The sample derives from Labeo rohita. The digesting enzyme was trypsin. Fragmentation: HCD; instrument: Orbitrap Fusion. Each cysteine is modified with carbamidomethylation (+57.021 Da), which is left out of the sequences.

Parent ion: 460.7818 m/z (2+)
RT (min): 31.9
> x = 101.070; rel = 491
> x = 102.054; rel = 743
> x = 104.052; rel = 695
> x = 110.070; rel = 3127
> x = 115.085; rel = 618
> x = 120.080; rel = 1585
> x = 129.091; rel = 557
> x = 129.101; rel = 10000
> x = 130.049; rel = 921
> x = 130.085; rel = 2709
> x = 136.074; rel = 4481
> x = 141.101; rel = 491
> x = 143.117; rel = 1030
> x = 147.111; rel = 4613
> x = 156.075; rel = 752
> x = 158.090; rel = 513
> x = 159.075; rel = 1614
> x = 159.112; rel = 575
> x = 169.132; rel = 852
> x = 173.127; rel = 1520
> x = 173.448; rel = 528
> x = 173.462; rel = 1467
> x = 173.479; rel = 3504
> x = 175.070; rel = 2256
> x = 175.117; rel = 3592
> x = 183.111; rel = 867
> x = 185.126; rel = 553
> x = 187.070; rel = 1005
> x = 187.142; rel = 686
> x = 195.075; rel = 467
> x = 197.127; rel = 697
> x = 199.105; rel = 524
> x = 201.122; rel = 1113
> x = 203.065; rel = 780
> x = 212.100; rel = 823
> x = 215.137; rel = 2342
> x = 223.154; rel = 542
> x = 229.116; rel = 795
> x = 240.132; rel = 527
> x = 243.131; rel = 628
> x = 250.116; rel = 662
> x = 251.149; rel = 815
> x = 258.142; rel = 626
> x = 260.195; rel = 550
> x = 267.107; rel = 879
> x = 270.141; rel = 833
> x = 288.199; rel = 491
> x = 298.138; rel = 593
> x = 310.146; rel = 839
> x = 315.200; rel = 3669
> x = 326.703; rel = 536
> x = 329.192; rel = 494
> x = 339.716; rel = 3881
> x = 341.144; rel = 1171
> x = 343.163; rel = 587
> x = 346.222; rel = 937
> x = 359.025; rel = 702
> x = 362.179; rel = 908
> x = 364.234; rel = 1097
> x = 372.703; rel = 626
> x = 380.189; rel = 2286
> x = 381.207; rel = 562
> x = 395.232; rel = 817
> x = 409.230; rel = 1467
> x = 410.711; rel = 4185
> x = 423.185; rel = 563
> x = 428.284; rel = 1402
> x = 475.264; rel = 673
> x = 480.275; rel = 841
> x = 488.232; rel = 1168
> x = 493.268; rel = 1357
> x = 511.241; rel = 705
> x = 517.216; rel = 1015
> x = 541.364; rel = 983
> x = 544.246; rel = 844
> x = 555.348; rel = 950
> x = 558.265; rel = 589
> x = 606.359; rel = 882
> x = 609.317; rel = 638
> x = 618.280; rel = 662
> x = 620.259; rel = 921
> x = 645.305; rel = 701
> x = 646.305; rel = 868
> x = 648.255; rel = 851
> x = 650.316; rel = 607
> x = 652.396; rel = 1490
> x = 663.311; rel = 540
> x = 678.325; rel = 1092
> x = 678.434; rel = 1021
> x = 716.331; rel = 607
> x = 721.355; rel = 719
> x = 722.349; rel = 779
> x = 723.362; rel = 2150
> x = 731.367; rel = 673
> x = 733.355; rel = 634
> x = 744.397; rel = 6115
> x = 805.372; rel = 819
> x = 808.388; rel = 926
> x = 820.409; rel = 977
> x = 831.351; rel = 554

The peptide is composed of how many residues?
8 residues in total.

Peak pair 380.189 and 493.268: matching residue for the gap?
That is a gap of 113.079, so it matches leucine or isoleucine (L/I) (residue mass 113.084).

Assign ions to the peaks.
y1+ 147.111, y3+ 315.200, y4+ 428.284, y5+ 541.364, y6+ 678.434, y6++ 339.716, b2+ 243.131, b3+ 380.189, b4+ 493.268, b5+ 606.359, y1-H2O+ 129.101, y1-NH3+ 130.085, y2-NH3+ 201.122, y7-H2O++ 395.232, b3-H2O+ 362.179, b4-H2O+ 475.264, a2+ 215.137, int(HIL) 364.234, imm(E) 102.054, imm(H) 110.070

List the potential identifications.
IEHILPAK
Posterior probability: 99%
Further peaks fit a co-eluting peptide: VPNEVAYK [z=2] - b2+ 197.127, y3+ 381.207, y4+ 480.275, y5+ 609.317, y6+ 723.362, y7+ 820.409